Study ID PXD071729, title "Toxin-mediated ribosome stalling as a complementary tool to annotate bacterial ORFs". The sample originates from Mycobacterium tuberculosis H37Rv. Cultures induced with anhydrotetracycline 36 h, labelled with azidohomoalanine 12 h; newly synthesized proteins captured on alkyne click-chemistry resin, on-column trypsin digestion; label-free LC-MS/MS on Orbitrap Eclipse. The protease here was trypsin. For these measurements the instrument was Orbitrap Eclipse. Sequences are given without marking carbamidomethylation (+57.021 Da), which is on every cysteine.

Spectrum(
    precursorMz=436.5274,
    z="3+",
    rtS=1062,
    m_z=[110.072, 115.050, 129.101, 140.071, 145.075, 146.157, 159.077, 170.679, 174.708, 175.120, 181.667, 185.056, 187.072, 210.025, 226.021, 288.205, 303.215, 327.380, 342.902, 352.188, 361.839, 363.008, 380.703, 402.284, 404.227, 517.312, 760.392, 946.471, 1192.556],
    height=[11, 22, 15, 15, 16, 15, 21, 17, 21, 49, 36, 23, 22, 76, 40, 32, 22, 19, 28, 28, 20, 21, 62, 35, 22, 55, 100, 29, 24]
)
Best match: SNCGEGGEDVKR, 99%
Calculated monoisotopic mass: 1306.5572 Da
Precursor mass error: +2.4 ppm
Bond coverage: 7 of 11
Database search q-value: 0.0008
Neutral mass: 1306.560 Da
Order not shown by the fragments: S1-C3, G4-E5, G7-E8
Assigned peaks: 115.050 internal-GG | 159.077 internal-GE-CO | 175.120 y1 | 185.056 b2-NH3 | 187.072 internal-GE | 303.215 y2 | 352.188 y6 2+ | 380.703 y7 2+ | 402.284 y3 | 517.312 y4 | 760.392 y7 | 946.471 y9